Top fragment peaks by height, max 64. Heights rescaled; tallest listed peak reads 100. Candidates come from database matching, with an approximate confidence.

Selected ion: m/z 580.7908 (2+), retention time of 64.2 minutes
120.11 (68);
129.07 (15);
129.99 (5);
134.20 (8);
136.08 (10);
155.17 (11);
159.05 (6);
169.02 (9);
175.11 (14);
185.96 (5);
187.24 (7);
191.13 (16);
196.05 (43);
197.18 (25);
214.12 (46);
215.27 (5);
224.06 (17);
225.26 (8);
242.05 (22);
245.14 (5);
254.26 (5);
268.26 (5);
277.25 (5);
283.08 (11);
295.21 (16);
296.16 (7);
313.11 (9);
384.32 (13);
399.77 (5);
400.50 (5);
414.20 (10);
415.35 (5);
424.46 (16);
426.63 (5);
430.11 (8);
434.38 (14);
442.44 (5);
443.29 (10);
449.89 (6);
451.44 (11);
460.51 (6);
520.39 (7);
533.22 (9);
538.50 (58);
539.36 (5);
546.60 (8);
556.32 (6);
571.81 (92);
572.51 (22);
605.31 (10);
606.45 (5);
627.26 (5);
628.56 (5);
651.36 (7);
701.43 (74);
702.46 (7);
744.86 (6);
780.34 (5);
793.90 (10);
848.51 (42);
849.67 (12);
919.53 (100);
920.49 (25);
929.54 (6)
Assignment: QIAFYSFER [0.99]
Precursor mass error: +0.7 ppm
Explained intensity: 64%
Bonds covered: 6 of 8
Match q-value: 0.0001
Neutral mass: 1159.567 Da
Order taken from the database: Q1-I2, F7-E8
Labelled peaks:
919.53  y7
571.81  prec-H2O^2
701.43  y5
120.11  imm F
538.50  y4
214.12  a2
848.51  y6
920.49  y7+i
242.05  b2
224.06  b2-H2O
295.21  b3-H2O
434.38  y3-NH3
175.11  y1
849.67  y6+i
451.44  y3
605.31  b5-H2O
443.29  b4-NH3
136.08  imm Y
313.11  b3
520.39  y4-H2O
702.46  y5+i
442.44  b4-H2O
539.36  y4+i

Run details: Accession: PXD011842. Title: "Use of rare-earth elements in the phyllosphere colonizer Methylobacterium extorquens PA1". The sample derives from Methylorubrum extorquens PA1. The proteins had been digested by trypsin. MS2 spectra: HCD, acquired on Orbitrap Fusion. Fragment tolerance: 0.5 m/z.